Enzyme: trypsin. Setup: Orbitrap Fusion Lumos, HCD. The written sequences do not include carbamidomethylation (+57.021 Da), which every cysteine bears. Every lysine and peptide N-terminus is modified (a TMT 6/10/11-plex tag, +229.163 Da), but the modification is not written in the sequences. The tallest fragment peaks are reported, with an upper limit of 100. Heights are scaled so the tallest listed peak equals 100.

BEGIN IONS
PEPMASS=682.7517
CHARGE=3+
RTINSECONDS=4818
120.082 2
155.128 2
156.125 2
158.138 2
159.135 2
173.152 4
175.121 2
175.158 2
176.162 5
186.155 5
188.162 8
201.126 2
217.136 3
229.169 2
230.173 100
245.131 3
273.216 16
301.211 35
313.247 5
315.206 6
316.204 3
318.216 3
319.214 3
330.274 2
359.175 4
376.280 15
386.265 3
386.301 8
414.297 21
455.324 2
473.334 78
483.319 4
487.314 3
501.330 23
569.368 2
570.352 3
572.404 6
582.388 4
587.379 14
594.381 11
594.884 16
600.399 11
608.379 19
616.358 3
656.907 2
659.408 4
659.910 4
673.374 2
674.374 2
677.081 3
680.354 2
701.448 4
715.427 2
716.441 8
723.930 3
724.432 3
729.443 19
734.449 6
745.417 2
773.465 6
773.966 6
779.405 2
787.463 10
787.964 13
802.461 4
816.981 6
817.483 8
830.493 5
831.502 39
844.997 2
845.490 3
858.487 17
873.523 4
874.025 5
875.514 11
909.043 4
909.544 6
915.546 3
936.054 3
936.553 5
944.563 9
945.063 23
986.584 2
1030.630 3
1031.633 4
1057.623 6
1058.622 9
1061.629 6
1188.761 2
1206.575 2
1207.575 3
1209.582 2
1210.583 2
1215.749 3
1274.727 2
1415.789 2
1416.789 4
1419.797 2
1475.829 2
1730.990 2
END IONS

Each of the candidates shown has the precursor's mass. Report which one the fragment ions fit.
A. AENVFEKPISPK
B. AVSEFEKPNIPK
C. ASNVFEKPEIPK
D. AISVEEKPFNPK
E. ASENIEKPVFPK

Choice D, AISVEEKPFNPK.

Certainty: firm
Matched peaks: 120.08 immonium F, 201.13 int. IS, 217.14 int. PF-CO, 230.17 whole tag, 245.13 int. PF, 273.22 a1, 301.21 b1, 359.18 int. PFN, 376.28 y1, 386.30 a2, 414.30 b2, 455.32 y2-H2O, 473.33 y2, 483.32 b3-H2O, 487.31 int. EK, 501.33 b3, 569.37 y3-H2O, 570.35 y3-NH3, 572.40 a4, 582.39 b4-H2O, 587.38 y3, 594.88 y6^2, 600.40 b4, 608.38 b7^2, 616.36 int. EEK, 656.91 b8^2, 659.41 y7^2, 659.91 y7^2 iso1, 677.08 p-NH3^3, 701.45 a5, 715.43 int. VEEK, 716.44 y4-H2O, 723.93 y8^2, 724.43 y8^2 iso1, 729.44 b5, 734.45 y4, 773.47 y9^2, 773.97 y9^2 iso1, 787.46 b10^2, 787.96 b10^2 iso1, 816.98 y10^2, 817.48 y10^2 iso1, 830.49 a6, 831.50 y5, 858.49 b6, 873.52 y11^2, 874.03 y11^2 iso1, 1188.76 y6, 1215.75 b7